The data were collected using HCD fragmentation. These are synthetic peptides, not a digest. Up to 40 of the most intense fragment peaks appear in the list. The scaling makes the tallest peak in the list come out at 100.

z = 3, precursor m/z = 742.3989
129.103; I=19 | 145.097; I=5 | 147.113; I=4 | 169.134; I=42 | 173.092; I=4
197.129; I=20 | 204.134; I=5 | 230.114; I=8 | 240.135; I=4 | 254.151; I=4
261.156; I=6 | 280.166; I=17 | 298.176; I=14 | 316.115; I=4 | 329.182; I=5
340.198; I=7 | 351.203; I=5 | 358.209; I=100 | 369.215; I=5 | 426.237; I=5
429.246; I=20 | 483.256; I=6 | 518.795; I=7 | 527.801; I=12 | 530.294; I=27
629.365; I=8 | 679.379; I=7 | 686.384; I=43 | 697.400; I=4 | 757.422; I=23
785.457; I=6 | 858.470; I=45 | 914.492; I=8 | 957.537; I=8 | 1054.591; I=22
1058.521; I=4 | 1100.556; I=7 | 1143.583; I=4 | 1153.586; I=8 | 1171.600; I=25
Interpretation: LKGSLGTGAEEGAPVTAGVTAPGGK - firm
Modified residues: none | Elemental formula: C95H161N27O34 | Calculated mass: 2224.1699 Da | Explained intensity: 94% | Cleavages seen: 15 of 24 | Order taken from the database: L1-A9, E11-G12
Peak assignments:
* 129.103 = y1-H2O
* 145.097 = internal TA-CO
* 147.113 = y1
* 169.134 = internal PV-CO
* 173.092 = internal TA
* 197.129 = internal PV
* 204.134 = y2
* 230.114 = internal TGA
* 261.156 = y3
* 280.166 = internal PVT-H2O
* 298.176 = internal PVT
* 316.115 = internal EEG
* 329.182 = internal LGTG
* 340.198 = y4-H2O
* 358.209 = y4
* 369.215 = b4-NH3
* 426.237 = internal PVTAG
* 429.246 = y5
* 518.795 = y12-H2O++
* 527.801 = y12++
* 530.294 = y6
* 629.365 = y7
* 686.384 = y8
* 757.422 = y9
* 785.457 = b9
* 858.470 = y10
* 914.492 = b10
* 957.537 = y11
* 1054.591 = y12
* 1100.556 = b12
* 1153.586 = b13-H2O
* 1171.600 = b13